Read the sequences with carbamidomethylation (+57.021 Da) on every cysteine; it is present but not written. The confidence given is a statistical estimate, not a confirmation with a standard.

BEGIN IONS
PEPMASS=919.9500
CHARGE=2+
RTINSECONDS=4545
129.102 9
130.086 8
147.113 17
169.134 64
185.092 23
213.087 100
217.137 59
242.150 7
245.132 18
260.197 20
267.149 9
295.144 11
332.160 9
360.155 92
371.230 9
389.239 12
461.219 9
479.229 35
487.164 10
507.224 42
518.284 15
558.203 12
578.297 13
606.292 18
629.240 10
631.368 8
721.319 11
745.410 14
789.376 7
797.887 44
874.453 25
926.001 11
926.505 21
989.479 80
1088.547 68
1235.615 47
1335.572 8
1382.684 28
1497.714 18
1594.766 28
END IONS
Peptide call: LMPDFFVDENLEEIK - 0.99
Elemental formula: C84H127N17O27S
Calculated monoisotopic mass: 1837.8808 Da
Precursor error: +2.5 ppm
Matched intensity: 80%
Bond coverage: 13 of 14
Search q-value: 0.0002
Protein: Hydroxysteroid dehydrogenase-like protein 2 (PSYICH_LOCUS8619, A0A9P0GF12)
Neutral mass: 1837.885 Da
Order taken from the database: L1-M2
Peak identities: 147.113 y1 | 260.197 y2 | 389.239 y3 | 518.284 y4 | 631.368 y5 | 745.410 y6 | 874.453 y7 | 989.479 y8 | 1088.547 y9 | 1235.615 y10 | 1382.684 y11 | 1497.714 y12 | 1594.766 y13 | 797.887 y13^2 | 245.132 b2 | 129.102 y1-H2O | 130.086 y1-NH3 | 371.230 y3-H2O | 789.376 y13-NH3^2 | 217.137 a2 | 185.092 int(PD-CO) | 213.087 int(PD) | 267.149 int(FF-CO) | 295.144 int(FF) | 360.155 int(PDF) | 507.224 int(PDFF) | 606.292 int(PDFFV) | 721.319 int(PDFFVD)

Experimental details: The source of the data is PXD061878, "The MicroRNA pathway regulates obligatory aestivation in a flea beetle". In terms of species, the sample is from Psylliodes chrysocephalus. Sample details: material: whole body, adult females (pool of 4). Protein cleavage by trypsin. Mass spectrometer Q Exactive, fragmentation HCD.